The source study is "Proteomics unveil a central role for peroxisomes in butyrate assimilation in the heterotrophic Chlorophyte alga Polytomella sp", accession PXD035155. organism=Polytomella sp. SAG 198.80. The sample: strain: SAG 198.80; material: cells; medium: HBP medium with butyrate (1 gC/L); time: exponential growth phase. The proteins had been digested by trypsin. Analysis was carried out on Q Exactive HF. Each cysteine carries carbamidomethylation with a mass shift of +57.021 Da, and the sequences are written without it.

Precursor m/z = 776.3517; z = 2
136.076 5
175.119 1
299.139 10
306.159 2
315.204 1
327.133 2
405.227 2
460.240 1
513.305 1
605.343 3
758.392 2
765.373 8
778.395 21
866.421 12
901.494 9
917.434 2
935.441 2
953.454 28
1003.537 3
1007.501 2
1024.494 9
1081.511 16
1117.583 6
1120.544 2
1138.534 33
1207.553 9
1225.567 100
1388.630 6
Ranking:
1. YYSGGASTCSIVMR (0.99)
Modified residues: only the fixed ones; Molecular formula: C65H102N18O22S2; Intensity explained: 83%; Cleavages seen: 12 of 13; From protein: Fructose-bisphosphatase (PPAR00522_LOCUS13262, A0A7S0V5S2); Measured neutral mass: 1550.689 Da
Annotated peaks:
| m/z | ion |
|---|---|
| 175.119 | y1+ |
| 306.159 | y2+ |
| 405.227 | y3+ |
| 605.343 | y5+ |
| 765.373 | y6+ |
| 866.421 | y7+ |
| 953.454 | y8+ |
| 1024.494 | y9+ |
| 1081.511 | y10+ |
| 1138.534 | y11+ |
| 1225.567 | y12+ |
| 1388.630 | y13+ |
| 327.133 | b2+ |
| 935.441 | y8-H2O+ |
| 1207.553 | y12-H2O+ |
| 299.139 | a2+ |
| 136.076 | imm(Y) |